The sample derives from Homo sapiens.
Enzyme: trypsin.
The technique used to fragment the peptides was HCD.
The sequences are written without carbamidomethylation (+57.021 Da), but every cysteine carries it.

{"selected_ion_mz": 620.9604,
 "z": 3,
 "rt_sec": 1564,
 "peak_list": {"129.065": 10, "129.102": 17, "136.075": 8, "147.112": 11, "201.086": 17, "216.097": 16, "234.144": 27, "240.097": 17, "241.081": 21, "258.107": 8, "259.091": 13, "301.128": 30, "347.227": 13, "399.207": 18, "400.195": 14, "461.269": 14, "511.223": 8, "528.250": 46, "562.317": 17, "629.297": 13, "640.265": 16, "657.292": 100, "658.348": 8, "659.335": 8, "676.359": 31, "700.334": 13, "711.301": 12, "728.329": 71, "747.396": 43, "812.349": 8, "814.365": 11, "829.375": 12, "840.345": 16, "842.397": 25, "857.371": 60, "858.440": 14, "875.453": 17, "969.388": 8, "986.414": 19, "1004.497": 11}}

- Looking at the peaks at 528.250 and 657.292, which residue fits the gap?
  They sit 129.042 apart, and that matches glutamate (E) (residue mass 129.043).

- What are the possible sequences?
  #1 [Carbamyl]-RQAEEAEEQANTNLSK: 99%

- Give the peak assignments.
  129.102 = y1-H2O; 147.112 = y1; 201.086 = int(AE); 216.097 = int(NT); 234.144 = y2; 240.097 = int(EQ-H2O); 241.081 = int(EE-H2O); 258.107 = int(EQ); 259.091 = int(EE); 347.227 = y3; 399.207 = b3; 461.269 = y4; 511.223 = b4-NH3; 528.250 = b4; 562.317 = y5; 629.297 = a5; 640.265 = b5-NH3; 657.292 = b5; 658.348 = y6-H2O; 659.335 = y6-NH3; 676.359 = y6; 700.334 = a6; 711.301 = b6-NH3; 728.329 = b6; 747.396 = y7; 814.365 = b14++; 829.375 = a7; 840.345 = b7-NH3; 857.371 = b7; 875.453 = y8; 969.388 = b8-NH3; 986.414 = b8; 1004.497 = y9